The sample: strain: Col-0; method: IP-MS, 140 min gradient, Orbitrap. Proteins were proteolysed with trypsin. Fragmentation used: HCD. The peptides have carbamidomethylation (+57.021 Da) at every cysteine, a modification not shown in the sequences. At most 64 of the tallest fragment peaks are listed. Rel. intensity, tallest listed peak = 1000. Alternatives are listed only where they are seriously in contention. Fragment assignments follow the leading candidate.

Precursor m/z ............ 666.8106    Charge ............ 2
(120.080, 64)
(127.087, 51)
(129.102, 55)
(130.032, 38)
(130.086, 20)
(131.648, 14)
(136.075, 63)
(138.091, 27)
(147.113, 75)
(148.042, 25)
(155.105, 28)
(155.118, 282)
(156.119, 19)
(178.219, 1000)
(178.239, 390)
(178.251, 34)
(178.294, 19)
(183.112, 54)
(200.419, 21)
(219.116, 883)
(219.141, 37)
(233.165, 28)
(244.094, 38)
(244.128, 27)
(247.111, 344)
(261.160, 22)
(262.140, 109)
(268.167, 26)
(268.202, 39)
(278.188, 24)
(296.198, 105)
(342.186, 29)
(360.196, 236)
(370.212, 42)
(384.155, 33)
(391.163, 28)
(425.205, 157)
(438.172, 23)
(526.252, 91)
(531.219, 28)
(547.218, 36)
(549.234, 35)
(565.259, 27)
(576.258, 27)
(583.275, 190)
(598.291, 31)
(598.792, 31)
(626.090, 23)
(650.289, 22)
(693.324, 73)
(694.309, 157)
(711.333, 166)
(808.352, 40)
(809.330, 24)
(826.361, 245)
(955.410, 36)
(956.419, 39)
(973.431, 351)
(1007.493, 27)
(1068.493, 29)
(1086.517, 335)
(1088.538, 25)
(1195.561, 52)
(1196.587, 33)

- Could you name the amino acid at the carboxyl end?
  That is lysine (K).

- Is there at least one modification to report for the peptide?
  Yes, the following: oxidation on M1.

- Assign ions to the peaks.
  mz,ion
120.080,imm. F
129.102,y1-H2O
130.086,y1-NH3
136.075,imm. Y
147.113,y1
183.112,b2-CH4SO
219.116,a2
233.165,internal LF-CO
244.094,internal DQ
244.128,y2-H2O
247.111,b2
261.160,internal LF
262.140,y2
296.198,b3-CH4SO
342.186,b3-H2O
360.196,b3
391.163,internal FDQ
425.205,y3
526.252,y4
565.259,y5-H2O
583.275,y5
693.324,y6-H2O
694.309,y6-NH3
711.333,y6
808.352,y7-H2O
809.330,y7-NH3
826.361,y7
955.410,y8-H2O
956.419,y8-H2O isotope
973.431,y8
1007.493,b9-CH4SO
1086.517,y9

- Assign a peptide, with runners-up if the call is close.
  M[Oxidation]VLFDQGTYDK
ID confidence: 99%

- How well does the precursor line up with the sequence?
  The calculated value is m/z 666.8107, and the resulting error is -0.1 ppm.

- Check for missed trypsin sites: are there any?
  No missed cleavages.